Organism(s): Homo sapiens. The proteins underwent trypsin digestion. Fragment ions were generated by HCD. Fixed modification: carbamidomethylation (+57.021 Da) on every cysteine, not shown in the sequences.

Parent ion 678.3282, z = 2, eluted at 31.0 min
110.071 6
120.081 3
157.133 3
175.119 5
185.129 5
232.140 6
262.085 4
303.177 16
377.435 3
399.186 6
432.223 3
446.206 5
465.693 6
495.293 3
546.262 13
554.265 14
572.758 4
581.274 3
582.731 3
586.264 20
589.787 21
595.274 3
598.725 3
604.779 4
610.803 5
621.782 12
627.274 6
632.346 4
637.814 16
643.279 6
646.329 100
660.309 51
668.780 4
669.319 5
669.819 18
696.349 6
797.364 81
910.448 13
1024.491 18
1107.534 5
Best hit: ALM(ox)NLHNNEAGR
Match confidence: confident, 99%
Modified residues: oxidation on M3 | Elemental formula: C54H90N20O19S | Theoretical neutral mass: 1354.6412 Da | Mass error: +0.5 ppm | Taxon: Homo sapiens | Residues the ladder does not order: A1-L2
Marked peaks: 175.119 -> y1 +R | 232.140 -> y2 +G | 303.177 -> y3 +A | 432.223 -> y4 +E | 546.262 -> y5 +N | 660.309 -> y6 +N | 797.364 -> y7 +H | 399.186 -> y7 2+ | 910.448 -> y8 +L | 1024.491 -> y9 +N | 586.264 -> y10 2+ +M(ox) | 185.129 -> b2 +AL | 446.206 -> b4 +M(ox)N | 696.349 -> b6 +LH | 643.279 -> y6-NH3 | 1107.534 -> y10-CH4SO | 554.265 -> y10-CH4SO 2+ | 495.293 -> b5-CH4SO | 157.133 -> a2 | 646.329 -> prec-CH4SO 2+ | 669.319 -> prec-H2O 2+ | 669.819 -> prec-NH3 2+ | 262.085 -> internal M(ox)N | 110.071 -> imm. H